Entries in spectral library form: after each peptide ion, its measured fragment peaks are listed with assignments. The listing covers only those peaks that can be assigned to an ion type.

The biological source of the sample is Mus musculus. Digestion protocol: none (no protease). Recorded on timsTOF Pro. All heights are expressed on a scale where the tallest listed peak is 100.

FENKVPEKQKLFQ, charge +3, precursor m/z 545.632
249.122	6	a2
342.212	14	int(NKV)
519.250	9	b4
535.328	16	y4
600.311	9	b5-H2O
611.347	9	int(PEKQK)
618.322	24	b5
744.415	8	y12^2+
791.474	7	y6
1017.565	71	y8
1211.665	6	b10-NH3
1244.721	11	y10
1358.763	31	y11
1470.781	6	b12-H2O
1488.818	35	b12
1634.879	100	precursor
Reliability: high, 99%